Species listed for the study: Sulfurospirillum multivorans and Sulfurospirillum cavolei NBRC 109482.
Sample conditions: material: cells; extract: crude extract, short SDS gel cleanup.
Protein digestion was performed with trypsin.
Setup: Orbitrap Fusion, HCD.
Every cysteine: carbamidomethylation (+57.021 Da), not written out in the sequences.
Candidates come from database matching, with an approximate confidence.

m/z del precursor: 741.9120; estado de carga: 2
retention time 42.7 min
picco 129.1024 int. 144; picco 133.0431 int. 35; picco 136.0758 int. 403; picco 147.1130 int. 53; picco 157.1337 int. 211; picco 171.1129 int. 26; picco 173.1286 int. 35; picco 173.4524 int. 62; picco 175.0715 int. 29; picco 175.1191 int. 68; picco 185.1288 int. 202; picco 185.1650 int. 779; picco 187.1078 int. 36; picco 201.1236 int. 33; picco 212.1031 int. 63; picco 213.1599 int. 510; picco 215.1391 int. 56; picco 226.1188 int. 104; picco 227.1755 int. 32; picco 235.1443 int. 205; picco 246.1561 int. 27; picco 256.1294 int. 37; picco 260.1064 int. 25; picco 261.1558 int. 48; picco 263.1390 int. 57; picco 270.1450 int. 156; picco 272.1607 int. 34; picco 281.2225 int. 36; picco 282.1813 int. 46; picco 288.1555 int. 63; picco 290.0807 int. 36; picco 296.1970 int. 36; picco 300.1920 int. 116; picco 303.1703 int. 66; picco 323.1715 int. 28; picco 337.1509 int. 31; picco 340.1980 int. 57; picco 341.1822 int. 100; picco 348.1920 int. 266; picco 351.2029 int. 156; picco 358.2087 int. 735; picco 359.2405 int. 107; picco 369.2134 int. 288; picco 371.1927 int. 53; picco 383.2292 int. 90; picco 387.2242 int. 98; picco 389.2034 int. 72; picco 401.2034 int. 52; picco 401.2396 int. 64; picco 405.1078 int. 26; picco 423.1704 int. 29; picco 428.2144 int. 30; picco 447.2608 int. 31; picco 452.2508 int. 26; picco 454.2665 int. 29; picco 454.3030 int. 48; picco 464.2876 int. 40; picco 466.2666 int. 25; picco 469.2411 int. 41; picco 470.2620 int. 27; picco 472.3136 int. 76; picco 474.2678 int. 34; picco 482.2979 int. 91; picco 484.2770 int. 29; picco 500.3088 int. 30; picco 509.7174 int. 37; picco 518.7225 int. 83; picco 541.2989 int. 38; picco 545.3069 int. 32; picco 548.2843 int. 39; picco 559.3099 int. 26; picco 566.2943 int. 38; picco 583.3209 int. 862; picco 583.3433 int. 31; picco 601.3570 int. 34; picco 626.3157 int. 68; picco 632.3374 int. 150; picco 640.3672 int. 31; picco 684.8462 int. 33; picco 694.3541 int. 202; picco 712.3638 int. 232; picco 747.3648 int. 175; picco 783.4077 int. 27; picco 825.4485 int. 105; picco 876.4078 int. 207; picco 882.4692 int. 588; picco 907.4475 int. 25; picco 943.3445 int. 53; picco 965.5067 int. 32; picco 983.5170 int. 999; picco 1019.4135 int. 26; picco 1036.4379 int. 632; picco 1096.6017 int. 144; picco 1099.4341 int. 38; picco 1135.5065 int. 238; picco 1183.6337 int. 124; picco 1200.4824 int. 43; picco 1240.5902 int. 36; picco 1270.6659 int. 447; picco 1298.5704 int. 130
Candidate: LVSSITGIEPQPNK, probability 99%
PTMs: none
Formula: C65H111N17O22
Monoisotopic mass: 1481.8090 Da
Explained intensity: 62%
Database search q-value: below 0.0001
Observed mass: 1481.809 Da
Order taken from the database: L1-V2, P10-Q11
Assignments:
147.1130,y1
261.1558,y2
358.2087,y3
583.3209,y5
712.3638,y6
825.4485,y7
882.4692,y8
983.5170,y9
1096.6017,y10
1183.6337,y11
1270.6659,y12
213.1599,b2
300.1920,b3
387.2242,b4
500.3088,b5
601.3570,b6
129.1024,y1-H2O
340.1980,y3-H2O
341.1822,y3-NH3
469.2411,y4-NH3
566.2943,y5-NH3
694.3541,y6-H2O
965.5067,y9-H2O
282.1813,b3-H2O
369.2134,b4-H2O
482.2979,b5-H2O
583.3433,b6-H2O
640.3672,b7-H2O
185.1650,a2
472.3136,a5
171.1129,int GI
173.1286,int SI-CO
175.0715,int SS
187.1078,int VS
201.1236,int SI
212.1031,int PN
215.1391,int IT
226.1188,int PQ
270.1450,int SSI-H2O
272.1607,int ITG
288.1555,int SSI
323.1715,int PQP
389.2034,int SSIT
401.2034,int TGIE